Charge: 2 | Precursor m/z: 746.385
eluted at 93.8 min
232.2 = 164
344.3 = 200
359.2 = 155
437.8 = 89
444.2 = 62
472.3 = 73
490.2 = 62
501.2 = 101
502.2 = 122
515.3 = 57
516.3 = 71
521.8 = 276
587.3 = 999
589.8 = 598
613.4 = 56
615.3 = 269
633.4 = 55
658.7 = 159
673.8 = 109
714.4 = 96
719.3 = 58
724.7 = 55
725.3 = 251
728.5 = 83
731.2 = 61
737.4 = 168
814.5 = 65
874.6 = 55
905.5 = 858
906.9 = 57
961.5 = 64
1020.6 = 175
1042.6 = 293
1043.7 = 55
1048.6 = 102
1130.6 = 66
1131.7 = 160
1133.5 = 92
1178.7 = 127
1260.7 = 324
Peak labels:
232.2: y2
905.5: y9
1020.6: y10
1133.5: y11
359.2: b1
472.3: b2
587.3: b3
814.5: b6
961.5: b7
1048.6: b8
1260.7: b10
725.3: b5-H2O
737.4: parent-H2O++
Candidates:
#1 [TMT6plex]-EIN[Deamidated]GVAFSPDGR - 0.99
Elemental formula: C62[13C]4H103N16[15N]O22
Calculated monoisotopic mass: 1490.7568 Da
Intensity explained: 50%
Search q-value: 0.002
Source protein: WD40 repeat (PAPYR_7500, A0ABQ8UCV6)
Position in protein: 152-163
Taxon: Paratrimastix pyriformis
Neutral mass: 1490.755 Da
Residues the ladder does not order: G4-A6, P9-D10, G11-R12

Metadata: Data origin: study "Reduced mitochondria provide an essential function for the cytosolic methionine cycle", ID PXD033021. Species sampled: Paratrimastix pyriformis. Recorded for this sample: material: cells; tmt channels: differential centrifugation subcellular fractions (LOPIT). Enzyme used for proteolysis: trypsin. Spectra were acquired by CID fragmentation; the instrument was Orbitrap Fusion. Fragment tolerance: 0.5 m/z.